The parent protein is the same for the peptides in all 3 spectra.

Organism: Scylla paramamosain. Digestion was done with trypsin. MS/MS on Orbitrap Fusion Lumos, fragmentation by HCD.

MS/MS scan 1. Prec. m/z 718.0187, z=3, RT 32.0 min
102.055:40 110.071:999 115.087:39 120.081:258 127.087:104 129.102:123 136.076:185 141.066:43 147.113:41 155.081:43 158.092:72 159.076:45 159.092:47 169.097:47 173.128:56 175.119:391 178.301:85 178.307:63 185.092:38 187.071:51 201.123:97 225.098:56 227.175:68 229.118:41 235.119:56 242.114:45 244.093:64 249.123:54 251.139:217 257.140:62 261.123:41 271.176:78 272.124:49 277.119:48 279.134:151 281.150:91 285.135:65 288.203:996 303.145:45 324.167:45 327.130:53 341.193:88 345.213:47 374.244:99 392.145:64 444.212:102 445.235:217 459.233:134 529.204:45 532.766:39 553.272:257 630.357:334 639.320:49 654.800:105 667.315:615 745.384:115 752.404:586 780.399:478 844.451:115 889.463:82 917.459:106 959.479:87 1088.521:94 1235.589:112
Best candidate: PSRPDNIHFEDVDGVADIR
Confidence: 99%
Interpreted peaks: 175.119 [y1], 288.203 [y2], 630.357 [y6], 745.384 [y7], 844.451 [y8], 959.479 [y9], 1088.521 [y10], 1235.589 [y11], 185.092 [b2], 341.193 [b3], 553.272 [b5], 667.315 [b6], 780.399 [b7], 917.459 [b8], 459.233 [b8^2], 532.766 [b9^2], 654.800 [b11^2], 158.092 [y1-NH3], 271.176 [y2-NH3], 324.167 [b3-NH3], 639.320 [a6], 752.404 [a7], 889.463 [a8], 159.076 [internal AD-CO], 187.071 [internal AD], 201.123 [internal DI-CO], 229.118 [internal DI], 249.123 [internal FE-CO], 257.140 [internal HF-CO], 272.124 [internal VDG], 277.119 [internal FE], 285.135 [internal HF], 327.130 [internal PDN], 392.145 [internal FED], 529.204 [internal HFED], 102.055 [E immonium], 110.071 [H immonium], 120.081 [F immonium]

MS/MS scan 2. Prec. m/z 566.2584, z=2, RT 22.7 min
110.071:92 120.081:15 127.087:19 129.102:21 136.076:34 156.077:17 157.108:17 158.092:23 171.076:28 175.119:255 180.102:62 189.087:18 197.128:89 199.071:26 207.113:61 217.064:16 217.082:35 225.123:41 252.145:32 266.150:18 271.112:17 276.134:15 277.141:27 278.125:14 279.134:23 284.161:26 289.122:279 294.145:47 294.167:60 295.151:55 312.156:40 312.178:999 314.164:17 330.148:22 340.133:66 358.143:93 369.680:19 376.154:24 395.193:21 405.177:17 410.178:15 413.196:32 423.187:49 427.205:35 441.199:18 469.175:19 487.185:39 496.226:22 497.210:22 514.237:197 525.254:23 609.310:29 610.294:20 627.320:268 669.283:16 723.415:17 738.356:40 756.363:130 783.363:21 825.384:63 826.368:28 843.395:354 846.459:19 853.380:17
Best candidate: [Formyl]-LM[Oxidation]SELSDHR
Confidence: 90%
Interpreted peaks: 175.119 [y1], 312.178 [y2], 427.205 [y3], 514.237 [y4], 627.320 [y5], 314.164 [y5^2], 756.363 [y6], 843.395 [y7], 289.122 [b2], 376.154 [b3], 157.108 [y1-H2O], 158.092 [y1-NH3], 294.167 [y2-H2O], 295.151 [y2-NH3], 410.178 [y3-NH3], 496.226 [y4-H2O], 497.210 [y4-NH3], 609.310 [y5-H2O], 610.294 [y5-NH3], 738.356 [y6-H2O], 369.680 [y6-H2O^2], 825.384 [y7-H2O], 826.368 [y7-NH3], 413.196 [y7-H2O^2], 225.123 [b2-CH4SO], 271.112 [b2-H2O], 312.156 [b3-CH4SO], 358.143 [b3-H2O], 441.199 [b4-CH4SO], 487.185 [b4-H2O], 189.087 [internal SE-CO], 199.071 [internal SE-H2O], 217.082 [internal SE], 110.071 [H immonium]

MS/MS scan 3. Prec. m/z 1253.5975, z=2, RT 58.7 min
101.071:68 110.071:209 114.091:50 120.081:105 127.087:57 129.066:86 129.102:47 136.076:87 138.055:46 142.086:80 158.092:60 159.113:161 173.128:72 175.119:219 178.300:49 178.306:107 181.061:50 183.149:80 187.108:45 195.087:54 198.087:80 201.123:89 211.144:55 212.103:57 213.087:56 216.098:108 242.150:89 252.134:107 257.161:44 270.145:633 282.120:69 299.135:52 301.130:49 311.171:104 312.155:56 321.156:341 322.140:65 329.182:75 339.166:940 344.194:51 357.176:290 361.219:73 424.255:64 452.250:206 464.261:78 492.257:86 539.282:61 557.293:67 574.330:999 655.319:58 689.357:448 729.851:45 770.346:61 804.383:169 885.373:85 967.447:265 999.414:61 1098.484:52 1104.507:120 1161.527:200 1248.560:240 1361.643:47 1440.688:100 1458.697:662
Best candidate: [Formyl]-LQSLSQTFDPLSGHYDDGGVSVR
Confidence: 90%
Interpreted peaks: 175.119 [y1], 361.219 [y3], 574.330 [y6], 689.357 [y7], 804.383 [y8], 967.447 [y9], 1104.507 [y10], 1161.527 [y11], 1248.560 [y12], 1361.643 [y13], 1458.697 [y14], 729.851 [y14^2], 142.086 [b1], 270.145 [b2], 357.176 [b3], 557.293 [b5], 158.092 [y1-NH3], 257.161 [y2-NH3], 344.194 [y3-NH3], 1440.688 [y14-H2O], 252.134 [b2-H2O], 339.166 [b3-H2O], 452.250 [b4-H2O], 539.282 [b5-H2O], 114.091 [a1], 242.150 [a2], 329.182 [a3], 159.113 [internal VS-CO], 173.128 [internal SL-CO], 183.149 [internal PL-CO], 187.108 [internal VS], 195.087 [internal GH], 198.087 [internal QS-H2O], 201.123 [internal SL], 211.144 [internal PL], 213.087 [internal DP], 216.098 [internal QS], 282.120 [internal SGH], 301.130 [internal HY], 492.257 [internal PLSGH], 655.319 [internal PLSGHY], 101.071 [Q immonium], 110.071 [H immonium], 120.081 [F immonium], 136.076 [Y immonium]

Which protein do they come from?
Tyrosinase copper-binding domain-containing protein (O3P69_015327, A0AAW0T520).

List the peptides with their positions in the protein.
LQSLSQTFDPLSGHYDDGGVSVR (48-70), LMSELSDHR (72-80), PSRPDNIHFEDVDGVADIR (286-304).

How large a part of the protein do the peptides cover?
51 of 668 residues covered (8%).